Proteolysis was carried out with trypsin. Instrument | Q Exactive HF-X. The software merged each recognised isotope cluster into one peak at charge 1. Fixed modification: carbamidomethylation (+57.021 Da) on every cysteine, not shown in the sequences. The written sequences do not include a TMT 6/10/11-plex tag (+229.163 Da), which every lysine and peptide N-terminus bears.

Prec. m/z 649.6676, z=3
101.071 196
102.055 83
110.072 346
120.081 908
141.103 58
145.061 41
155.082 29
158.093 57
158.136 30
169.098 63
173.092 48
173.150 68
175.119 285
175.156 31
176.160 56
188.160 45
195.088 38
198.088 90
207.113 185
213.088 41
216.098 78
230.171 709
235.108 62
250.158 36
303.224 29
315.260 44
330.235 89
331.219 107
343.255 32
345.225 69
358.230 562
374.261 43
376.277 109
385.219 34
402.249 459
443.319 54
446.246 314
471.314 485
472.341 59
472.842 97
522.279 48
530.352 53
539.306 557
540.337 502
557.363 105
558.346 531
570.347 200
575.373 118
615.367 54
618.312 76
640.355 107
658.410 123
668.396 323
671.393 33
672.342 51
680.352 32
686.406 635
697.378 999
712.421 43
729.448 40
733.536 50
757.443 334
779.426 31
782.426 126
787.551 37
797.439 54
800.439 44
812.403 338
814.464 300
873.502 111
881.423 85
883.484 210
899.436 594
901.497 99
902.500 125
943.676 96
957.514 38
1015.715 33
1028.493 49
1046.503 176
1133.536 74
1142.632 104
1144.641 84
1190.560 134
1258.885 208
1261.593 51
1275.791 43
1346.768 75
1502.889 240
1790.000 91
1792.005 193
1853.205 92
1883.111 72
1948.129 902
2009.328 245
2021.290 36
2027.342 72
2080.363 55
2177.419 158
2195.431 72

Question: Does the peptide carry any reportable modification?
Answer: Modifications to report: none.

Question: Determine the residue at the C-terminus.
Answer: Arginine, i.e. R.

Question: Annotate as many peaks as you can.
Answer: 175.119 -> y_1+; 345.225 -> y_3+; 402.249 -> y_4+; 539.306 -> y_5+; 640.355 -> y_6+; 697.378 -> y_7+; 812.403 -> y_8+; 899.436 -> y_9+; 1046.503 -> y_10+; 1133.536 -> y_11+; 1190.560 -> y_12+; 1261.593 -> y_13+; 358.230 -> b_1+; 471.314 -> b_2+; 558.346 -> b_3+; 686.406 -> b_4+; 757.443 -> b_5+; 814.464 -> b_6+; 901.497 -> b_7+; 158.093 -> y_1-NH3+; 385.219 -> y_4-NH3+; 522.279 -> y_5-NH3+; 680.352 -> y_7-NH3+; 881.423 -> y_9-H2O+; 1028.493 -> y_10-H2O+; 540.337 -> b_3-H2O+; 668.396 -> b_4-H2O+; 797.439 -> b_6-NH3+; 883.484 -> b_7-H2O+; 330.235 -> a_1+; 443.319 -> a_2+; 530.352 -> a_3+; 658.410 -> a_4+; 729.448 -> a_5+; 873.502 -> a_7+; 145.061 -> internal-GS; 195.088 -> internal-HG; 198.088 -> internal-SQ-H2O; 207.113 -> internal-SF-CO; 216.098 -> internal-SQ; 235.108 -> internal-SF; 101.071 -> Q immonium; 110.072 -> H immonium; 120.081 -> F immonium; 230.171 -> cleaved tag

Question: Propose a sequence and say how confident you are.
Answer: QLSQAGSFSDGTHGGLR
Confidence in the match: 0.99
Alternative assignments: none in contention

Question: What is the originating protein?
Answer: Epiplakin (EPPK1, P58107), residues 431 to 447.

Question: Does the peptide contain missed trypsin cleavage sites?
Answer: No, none.